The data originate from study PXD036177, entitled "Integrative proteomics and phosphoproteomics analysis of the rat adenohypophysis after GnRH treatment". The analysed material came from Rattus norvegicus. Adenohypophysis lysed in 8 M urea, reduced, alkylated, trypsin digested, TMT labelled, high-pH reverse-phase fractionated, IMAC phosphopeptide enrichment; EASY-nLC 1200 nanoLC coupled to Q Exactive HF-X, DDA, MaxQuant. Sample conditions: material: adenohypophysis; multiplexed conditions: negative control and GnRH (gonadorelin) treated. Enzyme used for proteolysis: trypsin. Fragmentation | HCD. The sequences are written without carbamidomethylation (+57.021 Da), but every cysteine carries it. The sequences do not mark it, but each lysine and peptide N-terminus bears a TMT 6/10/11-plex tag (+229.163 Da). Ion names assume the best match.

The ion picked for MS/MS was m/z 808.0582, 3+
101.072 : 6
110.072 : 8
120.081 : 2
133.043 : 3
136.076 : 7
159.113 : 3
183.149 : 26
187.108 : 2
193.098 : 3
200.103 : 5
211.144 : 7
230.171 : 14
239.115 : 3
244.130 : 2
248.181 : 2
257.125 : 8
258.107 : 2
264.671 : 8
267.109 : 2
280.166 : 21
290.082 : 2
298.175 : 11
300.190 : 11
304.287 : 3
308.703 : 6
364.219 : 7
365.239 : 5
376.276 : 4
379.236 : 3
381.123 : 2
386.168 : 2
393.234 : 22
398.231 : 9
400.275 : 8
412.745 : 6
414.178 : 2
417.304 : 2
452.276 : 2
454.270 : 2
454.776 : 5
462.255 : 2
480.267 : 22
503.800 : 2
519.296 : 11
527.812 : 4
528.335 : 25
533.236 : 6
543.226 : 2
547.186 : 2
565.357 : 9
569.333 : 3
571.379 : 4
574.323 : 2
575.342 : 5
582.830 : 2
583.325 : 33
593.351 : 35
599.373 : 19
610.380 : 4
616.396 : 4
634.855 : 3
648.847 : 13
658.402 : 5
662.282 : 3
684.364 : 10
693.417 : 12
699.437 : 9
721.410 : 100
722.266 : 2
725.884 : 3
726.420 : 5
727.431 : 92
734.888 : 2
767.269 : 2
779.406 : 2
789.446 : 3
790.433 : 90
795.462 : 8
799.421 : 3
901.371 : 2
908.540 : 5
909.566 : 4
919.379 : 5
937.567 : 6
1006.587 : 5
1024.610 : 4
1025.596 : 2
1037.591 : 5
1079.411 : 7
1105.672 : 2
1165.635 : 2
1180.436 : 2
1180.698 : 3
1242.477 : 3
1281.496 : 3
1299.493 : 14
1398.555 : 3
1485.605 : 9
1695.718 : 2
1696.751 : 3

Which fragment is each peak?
[(257.125, "y2+ +HT"), (386.168, "y3+ +E"), (533.236, "y4+ +F"), (662.282, "y5+ +E"), (919.379, "y7+ +EQ"), (1079.411, "y8+ +C"), (1242.477, "y9+ +Y"), (1299.493, "y10+ +G"), (1398.555, "y11+ +V"), (1485.605, "y12+ +S"), (1695.718, "y14+ +PI"), (400.275, "b2+ +GI"), (528.335, "b3+ +Q"), (599.373, "b4+ +A"), (727.431, "b5+ +Q"), (937.567, "b7+ +PI"), (1024.610, "b8+ +S"), (1180.698, "b10+ +VG"), (239.115, "y2-H2O+"), (901.371, "y7-H2O+"), (1281.496, "y10-H2O+"), (1006.587, "b8-H2O+"), (1105.672, "b9-H2O+"), (571.379, "a4+"), (699.437, "a5+"), (244.130, "int. SVG"), (280.166, "int. PIS-H2O"), (298.175, "int. PIS"), (300.190, "int. ISV"), (381.123, "int. GYC"), (414.178, "int. FEH"), (454.270, "int. PISVG"), (547.186, "int. CEQE"), (101.072, "imm Q"), (110.072, "imm H"), (120.081, "imm F"), (133.043, "imm C(cam)"), (136.076, "imm Y"), (230.171, "intact tag")]

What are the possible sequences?
GIQAQPISVGYCEQEFEHT, high, 99%

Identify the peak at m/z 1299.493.
That peak, m/z 1299.493, is y10+: the last 10 residues (GYCEQEFEHT), charge 1+.